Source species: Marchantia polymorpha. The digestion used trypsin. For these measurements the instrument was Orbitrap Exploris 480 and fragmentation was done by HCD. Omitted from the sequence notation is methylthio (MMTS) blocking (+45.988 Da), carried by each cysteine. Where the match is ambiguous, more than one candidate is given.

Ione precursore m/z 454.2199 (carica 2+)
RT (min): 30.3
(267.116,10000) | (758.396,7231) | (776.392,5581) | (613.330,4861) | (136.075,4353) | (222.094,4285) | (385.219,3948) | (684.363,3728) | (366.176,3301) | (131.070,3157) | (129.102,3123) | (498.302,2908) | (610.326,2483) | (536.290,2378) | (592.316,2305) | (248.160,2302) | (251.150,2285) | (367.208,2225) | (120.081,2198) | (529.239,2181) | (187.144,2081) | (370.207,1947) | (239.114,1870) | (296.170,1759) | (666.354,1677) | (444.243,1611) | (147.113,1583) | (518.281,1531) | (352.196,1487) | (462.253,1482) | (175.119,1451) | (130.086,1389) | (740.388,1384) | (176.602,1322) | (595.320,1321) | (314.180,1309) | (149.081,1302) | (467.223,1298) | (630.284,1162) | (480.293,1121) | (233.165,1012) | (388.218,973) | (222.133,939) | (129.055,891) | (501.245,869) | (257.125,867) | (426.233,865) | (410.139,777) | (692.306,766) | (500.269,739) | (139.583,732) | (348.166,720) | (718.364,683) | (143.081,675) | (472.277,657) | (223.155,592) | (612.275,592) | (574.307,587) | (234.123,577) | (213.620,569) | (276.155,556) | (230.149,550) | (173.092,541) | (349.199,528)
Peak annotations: y1 +K (147.113), y2 +T (248.160), y3 +H (385.219), y4 +I (498.302), y5 +D (613.330), y6 +Y (776.392), b3 +MYD (410.139), y1-18 (129.102), y1-17 (130.086), y2-18 (230.149), y3-18 (367.208), y4-18 (480.293), y5-18 (595.320), a2 (267.116), int. IH-28 (223.155), int. HT (239.114), int. IH (251.150), int. IHT (352.196), int. DIH (366.176), int. DIHT (467.223), int. YDIH (529.239), Imm-Y (136.075)
Top candidate: MYDIHTK (0.99)
Mods: none
Molecular formula: C40H62N10O12S
Precursor mass error: -1.9 ppm
Share of listed intensity explained: 48%
From protein: Large ribosomal subunit protein uL23 N-terminal domain-containing protein (AXG93_773s1900, A0A176WA95)
Position in protein: 118-124
Organism: Marchantia polymorpha
Order taken from the database: none